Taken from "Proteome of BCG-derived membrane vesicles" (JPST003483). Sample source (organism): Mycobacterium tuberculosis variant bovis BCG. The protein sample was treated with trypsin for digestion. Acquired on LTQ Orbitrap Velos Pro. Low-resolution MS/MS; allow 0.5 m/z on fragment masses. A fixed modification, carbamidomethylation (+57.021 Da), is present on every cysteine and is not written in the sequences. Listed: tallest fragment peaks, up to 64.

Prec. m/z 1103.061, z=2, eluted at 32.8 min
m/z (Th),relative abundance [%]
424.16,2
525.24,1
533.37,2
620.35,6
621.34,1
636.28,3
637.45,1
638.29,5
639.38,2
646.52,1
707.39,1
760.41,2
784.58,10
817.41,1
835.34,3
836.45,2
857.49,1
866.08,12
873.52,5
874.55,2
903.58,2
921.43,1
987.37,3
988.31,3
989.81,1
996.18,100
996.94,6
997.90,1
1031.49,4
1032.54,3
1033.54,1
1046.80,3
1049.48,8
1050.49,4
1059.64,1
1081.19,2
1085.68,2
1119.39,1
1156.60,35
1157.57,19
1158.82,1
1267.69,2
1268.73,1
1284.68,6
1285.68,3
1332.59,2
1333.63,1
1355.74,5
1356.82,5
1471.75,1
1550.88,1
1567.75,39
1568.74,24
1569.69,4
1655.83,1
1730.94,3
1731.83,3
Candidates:
#1 LTPYYPDAQPADLNLGTVTR, probability 99%
Calculated mass: 2204.1113 Da
Bonds covered: 9 of 19
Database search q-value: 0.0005
Protein: Probable arabinosyltransferase C (embC, P9WNL5)
Position in protein: 1063-1082
Order taken from the database: P3-Y4, P6-D7, P10-D12, N14-R20
Fragment ions: 760.41 is y7; 873.52 is y8; 1156.60 is y11; 1284.68 is y12; 1355.74 is y13; 1567.75 is y15; 784.58 is y15²⁺; 1730.94 is y16; 866.08 is y16²⁺; 996.18 is y18²⁺; 1046.80 is y19²⁺; 638.29 is b5; 921.43 is b8; 1049.48 is b9; 1332.59 is b12; 1267.69 is y12-NH3; 620.35 is b5-H2O; 1031.49 is b9-H2O; 621.34 is b5-H2O iso1; 639.38 is b5 iso1; 874.55 is y8 iso1; 1050.49 is b9 iso1; 1157.57 is y11 iso1; 1268.73 is y12-NH3 iso1; 1285.68 is y12 iso1; 1333.63 is b12 iso1; 1568.74 is y15 iso1; 1731.83 is y16 iso1